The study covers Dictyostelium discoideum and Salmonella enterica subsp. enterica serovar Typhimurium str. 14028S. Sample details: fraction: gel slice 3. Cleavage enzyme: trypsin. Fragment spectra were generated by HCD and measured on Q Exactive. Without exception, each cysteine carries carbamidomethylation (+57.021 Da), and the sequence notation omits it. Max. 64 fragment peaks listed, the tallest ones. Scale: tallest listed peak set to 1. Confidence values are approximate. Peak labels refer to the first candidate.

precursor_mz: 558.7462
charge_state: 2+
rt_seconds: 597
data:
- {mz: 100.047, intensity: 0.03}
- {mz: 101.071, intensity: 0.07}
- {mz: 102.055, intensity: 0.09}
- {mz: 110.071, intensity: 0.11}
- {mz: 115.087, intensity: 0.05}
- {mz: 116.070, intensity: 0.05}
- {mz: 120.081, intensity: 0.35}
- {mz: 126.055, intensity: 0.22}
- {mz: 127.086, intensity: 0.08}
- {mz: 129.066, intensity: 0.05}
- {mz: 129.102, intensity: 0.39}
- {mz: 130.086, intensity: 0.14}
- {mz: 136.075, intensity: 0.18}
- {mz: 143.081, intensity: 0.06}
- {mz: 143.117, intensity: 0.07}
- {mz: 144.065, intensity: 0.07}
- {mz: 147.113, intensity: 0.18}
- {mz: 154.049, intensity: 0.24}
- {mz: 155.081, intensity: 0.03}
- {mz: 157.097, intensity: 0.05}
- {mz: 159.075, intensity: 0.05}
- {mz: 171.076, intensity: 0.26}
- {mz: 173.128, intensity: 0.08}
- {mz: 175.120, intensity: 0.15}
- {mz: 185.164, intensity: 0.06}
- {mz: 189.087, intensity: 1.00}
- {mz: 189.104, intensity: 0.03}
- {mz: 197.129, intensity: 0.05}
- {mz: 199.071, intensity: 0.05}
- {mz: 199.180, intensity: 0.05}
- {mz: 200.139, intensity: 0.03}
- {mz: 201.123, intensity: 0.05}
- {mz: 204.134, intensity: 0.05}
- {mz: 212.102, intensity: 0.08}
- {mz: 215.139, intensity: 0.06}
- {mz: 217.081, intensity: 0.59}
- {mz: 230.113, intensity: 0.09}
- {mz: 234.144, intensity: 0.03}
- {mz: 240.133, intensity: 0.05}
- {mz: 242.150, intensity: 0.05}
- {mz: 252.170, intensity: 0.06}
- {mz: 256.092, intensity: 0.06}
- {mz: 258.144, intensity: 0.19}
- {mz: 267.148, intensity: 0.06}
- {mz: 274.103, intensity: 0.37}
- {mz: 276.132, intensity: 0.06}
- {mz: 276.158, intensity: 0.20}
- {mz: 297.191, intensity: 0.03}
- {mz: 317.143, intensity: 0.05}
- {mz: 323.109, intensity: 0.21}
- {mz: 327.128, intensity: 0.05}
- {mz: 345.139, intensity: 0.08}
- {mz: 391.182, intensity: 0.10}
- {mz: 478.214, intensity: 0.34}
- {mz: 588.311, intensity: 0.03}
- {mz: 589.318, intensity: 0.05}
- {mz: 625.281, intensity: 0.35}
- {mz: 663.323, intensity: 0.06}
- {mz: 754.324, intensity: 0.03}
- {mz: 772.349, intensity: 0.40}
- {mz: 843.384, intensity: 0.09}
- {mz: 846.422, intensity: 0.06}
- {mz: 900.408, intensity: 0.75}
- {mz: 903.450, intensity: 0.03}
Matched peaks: 147.113 [y1 +K], 276.158 [y2 +E], 391.182 [y3 +D], 478.214 [y4 +S], 625.281 [y5 +F], 772.349 [y6 +F], 843.384 [y7 +A], 900.408 [y8 +G], 217.081 [b2 +SE], 274.103 [b3 +G], 345.139 [b4 +A], 129.102 [y1-H2O], 130.086 [y1-NH3], 258.144 [y2-H2O], 199.071 [b2-H2O], 256.092 [b3-H2O], 327.128 [b4-H2O], 189.087 [a2], 317.143 [a4], 101.071 [int(GA-CO)], 129.066 [int(GA)], 276.132 [int(GAF)], 102.055 [E immonium], 120.081 [F immonium]
Sequences that fit:
  SEGAFFSDEK	99%
Chemical formula: C49H69N11O19; Precursor error: +0.7 ppm; Explained intensity: 66%; Bonds covered: 8 of 9; Protein: Large ribosomal subunit protein eL6 (rpl6, Q54D63); Precursor neutral mass: 1115.478 Da; Stretches of unproven order: S1-E2